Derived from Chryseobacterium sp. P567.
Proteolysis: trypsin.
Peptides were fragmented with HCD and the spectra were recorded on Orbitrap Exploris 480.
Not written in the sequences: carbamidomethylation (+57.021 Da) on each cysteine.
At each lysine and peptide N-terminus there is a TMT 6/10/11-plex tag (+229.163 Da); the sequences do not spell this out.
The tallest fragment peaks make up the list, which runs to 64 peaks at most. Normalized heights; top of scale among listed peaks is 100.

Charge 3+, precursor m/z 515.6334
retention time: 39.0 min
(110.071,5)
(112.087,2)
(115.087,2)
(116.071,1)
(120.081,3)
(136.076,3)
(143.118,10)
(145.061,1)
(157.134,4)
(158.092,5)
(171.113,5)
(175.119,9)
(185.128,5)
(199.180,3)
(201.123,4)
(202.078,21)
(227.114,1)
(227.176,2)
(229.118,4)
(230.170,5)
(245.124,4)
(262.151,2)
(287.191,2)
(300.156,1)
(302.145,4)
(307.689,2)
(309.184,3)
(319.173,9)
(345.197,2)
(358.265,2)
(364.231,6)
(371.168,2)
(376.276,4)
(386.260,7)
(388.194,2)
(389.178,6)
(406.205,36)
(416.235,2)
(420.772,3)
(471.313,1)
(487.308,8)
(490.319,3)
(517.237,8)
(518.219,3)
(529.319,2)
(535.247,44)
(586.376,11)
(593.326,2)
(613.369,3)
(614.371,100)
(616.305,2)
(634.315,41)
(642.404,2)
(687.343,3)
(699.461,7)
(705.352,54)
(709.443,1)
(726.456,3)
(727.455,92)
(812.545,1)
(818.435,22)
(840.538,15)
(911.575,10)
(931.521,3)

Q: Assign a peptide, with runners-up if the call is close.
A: GVEVLLAVESGSR
P(correct): 0.99
Alternative assignments: -

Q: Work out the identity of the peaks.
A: y1 +R (175.119), y2 +S (262.151), y3 +G (319.173), y4 +S (406.205), y5 +E (535.247), y6 +V (634.315), y7 +A (705.352), y8 +L (818.435), y9 +L (931.521), b1 +G (287.191), b2 +V (386.260), b4 +EV (614.371), b5 +L (727.455), b6 +L (840.538), b7 +A (911.575), y1-17 (158.092), y2-17 (245.124), y3-17 (302.145), y4-18 (388.194), y4-17 (389.178), y5-18 (517.237), y5-17 (518.219), y6-18 (616.305), y7-18 (687.343), b5-18 (709.443), a2 (358.265), a3 (487.308), a4 (586.376), a5 (699.461), a6 (812.545), int AV-28 (143.118), int SG (145.061), int LA-28 (157.134), int AV (171.113), int LA (185.128), int LL-28 (199.180), int VE-28 (201.123), int LL (227.176), int VE (229.118), int AVE (300.156), immonium R-17 (112.087), tag ion (230.170)

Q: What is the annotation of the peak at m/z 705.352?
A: m/z: 705.352 | Ion: y7 | Description: the last 7 residues (AVESGSR), charge 1+

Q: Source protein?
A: Nucleotidyltransferase domain-containing protein (EG352_21500, A0AAD1DWR8, Chryseobacterium indologenes), residues 17 to 29.

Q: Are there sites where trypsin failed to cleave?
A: No site was missed.